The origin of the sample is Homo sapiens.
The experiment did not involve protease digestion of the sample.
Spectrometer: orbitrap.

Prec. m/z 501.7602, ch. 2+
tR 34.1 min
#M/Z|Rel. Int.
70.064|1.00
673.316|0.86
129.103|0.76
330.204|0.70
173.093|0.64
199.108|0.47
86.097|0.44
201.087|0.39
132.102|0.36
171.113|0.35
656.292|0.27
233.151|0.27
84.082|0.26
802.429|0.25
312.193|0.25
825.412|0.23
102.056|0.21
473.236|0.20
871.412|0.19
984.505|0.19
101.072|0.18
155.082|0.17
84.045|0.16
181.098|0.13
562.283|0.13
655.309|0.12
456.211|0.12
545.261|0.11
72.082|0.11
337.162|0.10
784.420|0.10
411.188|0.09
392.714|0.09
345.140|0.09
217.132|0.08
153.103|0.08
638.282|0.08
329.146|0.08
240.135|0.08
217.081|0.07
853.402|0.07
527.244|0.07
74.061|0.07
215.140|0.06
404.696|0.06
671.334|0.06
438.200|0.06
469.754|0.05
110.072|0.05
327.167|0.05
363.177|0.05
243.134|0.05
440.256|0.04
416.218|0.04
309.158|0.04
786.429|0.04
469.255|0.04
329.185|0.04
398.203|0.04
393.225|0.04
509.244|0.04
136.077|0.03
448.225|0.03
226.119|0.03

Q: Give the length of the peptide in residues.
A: Length: 9 residues.

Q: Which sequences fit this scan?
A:
1) AEKSEQPTL (almost certain, 99%)

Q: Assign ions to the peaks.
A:
y(1) 132.102
y(2) 233.151
y(3) 330.204
y(7) 802.429
b(2) 201.087
b(3) 329.185
b(4) 416.218
b(5) 545.261
b(6) 673.316
b(6)^2+ 337.162
b(8) 871.412
y(2)-18 215.140
y(3)-18 312.193
y(4)-18 440.256
y(7)-18 784.420
y(7)-18^2+ 392.714
b(4)-18 398.203
b(5)-18 527.244
b(6)-18 655.309
b(6)-17 656.292
b(8)-18 853.402
a(2) 173.093
internal PT-28 171.113
internal PT-18 181.098
internal PT 199.108
internal SE 217.081
internal QP 226.119
internal QPT-18 309.158
internal QPT 327.167
internal SEQ 345.140
internal EQPT 456.211
internal KSEQ 473.236
imm. P 70.064
imm. T 74.061
imm. E-18 84.045
imm. K-17 84.082
imm. L/I 86.097
imm. Q 101.072
imm. E 102.056

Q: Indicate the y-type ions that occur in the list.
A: y1, y2, y3 and y7.

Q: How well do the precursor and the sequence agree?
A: We calculate m/z 501.7587, so the error is +2.9 ppm.

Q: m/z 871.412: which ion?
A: mz=871.412; ion=b(8); description=the first 8 residues (AEKSEQPT), charge 1+